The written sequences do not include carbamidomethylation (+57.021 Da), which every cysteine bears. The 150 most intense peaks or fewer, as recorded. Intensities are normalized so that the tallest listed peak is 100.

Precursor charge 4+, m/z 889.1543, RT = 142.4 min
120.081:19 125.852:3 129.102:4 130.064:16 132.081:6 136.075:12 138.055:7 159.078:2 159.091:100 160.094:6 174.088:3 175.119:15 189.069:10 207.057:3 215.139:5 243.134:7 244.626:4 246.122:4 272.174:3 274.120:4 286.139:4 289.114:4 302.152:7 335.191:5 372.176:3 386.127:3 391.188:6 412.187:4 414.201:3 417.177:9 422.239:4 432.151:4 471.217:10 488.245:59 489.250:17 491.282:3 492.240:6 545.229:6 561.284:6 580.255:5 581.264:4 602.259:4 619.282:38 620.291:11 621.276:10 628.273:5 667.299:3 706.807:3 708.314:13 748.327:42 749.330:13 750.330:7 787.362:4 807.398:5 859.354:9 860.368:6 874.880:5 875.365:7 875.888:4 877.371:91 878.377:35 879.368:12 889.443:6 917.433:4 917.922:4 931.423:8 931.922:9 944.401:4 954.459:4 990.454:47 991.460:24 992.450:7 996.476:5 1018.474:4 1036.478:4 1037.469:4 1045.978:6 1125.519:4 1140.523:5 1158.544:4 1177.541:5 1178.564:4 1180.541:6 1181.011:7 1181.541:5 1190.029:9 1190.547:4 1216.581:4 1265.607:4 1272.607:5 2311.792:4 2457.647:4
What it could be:
1. MGLDGATYDLEGHPQYLLDSNSWIEEMPSER - 0.90
Formula: C154H229N39O54S2
Precursor error: +1.9 ppm
Observed mass: 3552.588 Da
Cleavage: one end was not made by the enzyme
Peak identities: y1 = 175.119 | y4 = 488.245 | y4^2+ = 244.626 | y5 = 619.282 | y6 = 748.327 | y7 = 877.371 | y8 = 990.454 | b2 = 189.069 | b3 = 302.152 | b4 = 417.177 | b16^2+ = 874.880 | b17^2+ = 931.423 | y4-17 = 471.217 | y5-17 = 602.259 | y7-18 = 859.354 | y9-17^2+ = 580.255 | b7-18 = 628.273 | b19-18^2+ = 1036.478 | b22-17^2+ = 1181.011 | int. LE-28 = 215.139 | int. LE = 243.134 | int. SW-28 = 246.122 | int. SW = 274.120 | int. GLD = 286.139 | int. SNS = 289.114 | int. IEE = 372.176 | Imm-Y = 136.075 | Imm-W = 159.091 | Imm-W 13C = 160.094 | y4 13C = 489.250 | y5 13C = 620.291 | y6 13C = 749.330 | y6 13C2 = 750.330 | y7 13C = 878.377 | b17^2+ 13C = 931.922 | y8 13C = 991.460

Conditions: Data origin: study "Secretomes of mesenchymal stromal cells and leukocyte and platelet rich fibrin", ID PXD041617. Biological source: Homo sapiens. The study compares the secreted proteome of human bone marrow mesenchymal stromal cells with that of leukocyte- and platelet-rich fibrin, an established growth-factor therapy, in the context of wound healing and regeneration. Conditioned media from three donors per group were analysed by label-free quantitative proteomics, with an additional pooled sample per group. Conditions of this sample: material: L-PRF conditioned medium; extract: conditioned medium, 3 kDa ultrafiltration. Proteolytic enzyme: trypsin. Run on LTQ Orbitrap Elite, fragmented with HCD.